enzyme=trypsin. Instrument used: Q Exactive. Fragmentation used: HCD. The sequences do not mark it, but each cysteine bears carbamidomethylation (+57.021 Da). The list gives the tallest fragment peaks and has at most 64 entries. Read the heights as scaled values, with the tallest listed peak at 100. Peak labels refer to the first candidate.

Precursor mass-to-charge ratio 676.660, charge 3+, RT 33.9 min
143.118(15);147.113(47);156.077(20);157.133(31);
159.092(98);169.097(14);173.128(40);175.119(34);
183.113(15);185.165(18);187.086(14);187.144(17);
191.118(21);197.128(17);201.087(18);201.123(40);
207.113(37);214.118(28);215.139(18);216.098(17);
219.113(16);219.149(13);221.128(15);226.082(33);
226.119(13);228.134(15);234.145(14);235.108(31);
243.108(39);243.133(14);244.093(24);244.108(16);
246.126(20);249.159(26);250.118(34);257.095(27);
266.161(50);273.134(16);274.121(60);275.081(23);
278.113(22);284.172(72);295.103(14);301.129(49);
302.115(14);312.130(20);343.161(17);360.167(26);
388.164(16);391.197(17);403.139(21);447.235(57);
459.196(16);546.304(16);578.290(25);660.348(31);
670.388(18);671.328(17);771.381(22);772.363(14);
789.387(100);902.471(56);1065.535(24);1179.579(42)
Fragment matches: 147.11: y1, 284.17: y2, 447.24: y3, 546.30: y4, 660.35: y5, 789.39: y6, 902.47: y7, 1065.54: y8, 1179.58: y9, 274.12: b2, 388.16: b3, 266.16: y2-H2O, 771.38: y6-H2O, 772.36: y6-NH3, 246.13: a2, 360.17: a3, 343.16: int(ENV), 391.20: int(NYI), 403.14: int(CNQ)
Rank 1: LCNQSFVNYIENVYHK (prob. 99%)
Calculated monoisotopic mass: 2026.9571 Da
Explained intensity: 40%
Backbone bonds with an ion: 11 of 15